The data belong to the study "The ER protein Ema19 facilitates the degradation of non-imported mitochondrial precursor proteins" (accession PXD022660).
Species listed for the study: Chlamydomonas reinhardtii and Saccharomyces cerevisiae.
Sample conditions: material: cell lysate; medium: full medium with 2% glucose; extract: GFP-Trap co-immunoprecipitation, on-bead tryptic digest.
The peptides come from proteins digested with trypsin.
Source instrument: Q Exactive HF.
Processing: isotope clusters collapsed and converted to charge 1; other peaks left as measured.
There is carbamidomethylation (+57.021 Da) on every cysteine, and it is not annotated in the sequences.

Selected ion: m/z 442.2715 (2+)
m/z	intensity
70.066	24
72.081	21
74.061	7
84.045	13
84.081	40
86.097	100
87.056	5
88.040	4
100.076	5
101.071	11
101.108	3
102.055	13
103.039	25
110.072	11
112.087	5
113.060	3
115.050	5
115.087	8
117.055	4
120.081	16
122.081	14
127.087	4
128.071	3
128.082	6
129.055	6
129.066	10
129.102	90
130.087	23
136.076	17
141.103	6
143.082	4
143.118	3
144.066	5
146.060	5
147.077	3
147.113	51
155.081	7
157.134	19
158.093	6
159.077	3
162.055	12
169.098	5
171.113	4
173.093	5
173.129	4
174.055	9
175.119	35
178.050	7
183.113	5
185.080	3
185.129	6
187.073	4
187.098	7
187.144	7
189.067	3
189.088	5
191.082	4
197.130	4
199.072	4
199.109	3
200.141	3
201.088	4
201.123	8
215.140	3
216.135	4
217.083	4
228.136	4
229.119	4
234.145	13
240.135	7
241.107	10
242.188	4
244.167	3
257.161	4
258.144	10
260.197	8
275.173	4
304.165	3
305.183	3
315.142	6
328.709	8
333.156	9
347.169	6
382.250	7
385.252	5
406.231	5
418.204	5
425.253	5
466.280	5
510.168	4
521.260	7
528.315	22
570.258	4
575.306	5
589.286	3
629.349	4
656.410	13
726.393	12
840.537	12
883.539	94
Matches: {"[Carbamyl]-AIKGPVQK": 0.85, "something else": 0.15}
Molecular formula: C39H70N12O11
Monoisotopic mass: 882.5287 Da
Matched intensity: 51%
Bond coverage: 5 of 7
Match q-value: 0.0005
Protein match: Translation initiation factor RLI1 (RLI1, Q03195)
Location: 179-186
Species: Saccharomyces cerevisiae
Order not fixed by the main ion series: G4-V6
Marked peaks: 147.113 [y1] | 275.173 [y2] | 528.315 [y5] | 656.410 [y6] | 328.709 [y6++] | 385.252 [y7++] | 115.050 [b1] | 228.136 [b2] | 129.102 [y1-H2O] | 130.087 [y1-NH3] | 257.161 [y2-H2O] | 258.144 [y2-NH3] | 87.056 [a1] | 200.141 [a2] | 883.539 [precursor] | 70.066 [imm. P] | 72.081 [imm. V] | 84.045 [imm. Q-NH3] | 84.081 [imm. K-NH3] | 86.097 [imm. L/I] | 101.071 [imm. Q] | 101.108 [imm. K]